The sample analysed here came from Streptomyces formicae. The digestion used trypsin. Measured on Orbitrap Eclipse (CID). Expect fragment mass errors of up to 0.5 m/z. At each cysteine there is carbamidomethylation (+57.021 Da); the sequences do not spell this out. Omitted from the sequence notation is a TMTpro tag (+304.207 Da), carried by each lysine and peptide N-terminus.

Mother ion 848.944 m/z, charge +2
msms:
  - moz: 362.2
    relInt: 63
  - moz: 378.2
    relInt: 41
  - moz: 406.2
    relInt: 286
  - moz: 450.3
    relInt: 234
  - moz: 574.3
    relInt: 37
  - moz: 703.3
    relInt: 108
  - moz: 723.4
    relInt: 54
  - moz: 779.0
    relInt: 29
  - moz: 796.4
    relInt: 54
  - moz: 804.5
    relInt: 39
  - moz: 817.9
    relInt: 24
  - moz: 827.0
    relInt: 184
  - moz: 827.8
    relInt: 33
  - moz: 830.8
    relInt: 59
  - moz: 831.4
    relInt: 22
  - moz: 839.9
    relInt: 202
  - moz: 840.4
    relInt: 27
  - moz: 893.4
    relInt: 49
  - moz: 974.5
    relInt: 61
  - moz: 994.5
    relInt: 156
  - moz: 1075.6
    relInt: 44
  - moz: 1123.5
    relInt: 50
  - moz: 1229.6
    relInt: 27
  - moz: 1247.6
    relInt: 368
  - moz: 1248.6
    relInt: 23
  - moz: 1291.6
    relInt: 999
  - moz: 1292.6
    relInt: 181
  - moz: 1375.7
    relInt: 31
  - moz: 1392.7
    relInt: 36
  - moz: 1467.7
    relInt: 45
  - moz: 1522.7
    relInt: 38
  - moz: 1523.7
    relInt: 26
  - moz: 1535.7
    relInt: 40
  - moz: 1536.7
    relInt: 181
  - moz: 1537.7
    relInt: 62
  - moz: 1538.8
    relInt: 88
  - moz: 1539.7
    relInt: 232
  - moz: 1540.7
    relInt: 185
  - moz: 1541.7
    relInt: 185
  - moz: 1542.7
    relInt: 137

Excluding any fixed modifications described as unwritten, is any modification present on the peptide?
No, there is none to report.

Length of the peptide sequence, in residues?
13 residues in total.

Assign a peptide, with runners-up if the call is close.
1) TPAETGLTGDQFR - confident

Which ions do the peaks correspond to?
450.3  y3
723.4  y6
362.2  y6(2+)
893.4  y8
994.5  y9
1123.5  y10
1291.6  y12
406.2  b1
574.3  b3
703.3  b4
804.5  b5
974.5  b7
1075.6  b8
1247.6  b10
1375.7  b11
1522.7  b12
1229.6  b10-H2O
378.2  a1
839.9  prec-H2O(2+)
1248.6  b10 isotope
1292.6  y12 isotope
1523.7  b12 isotope

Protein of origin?
DNA topoisomerase 1 (topA, A0ABY3WE57), residues 393 to 405.

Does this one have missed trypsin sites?
Missed sites: 0.

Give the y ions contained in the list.
y3, y6, y8, y9, y10 and y12.

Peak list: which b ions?
b1, b3, b4, b5, b7, b8, b10, b11 and b12.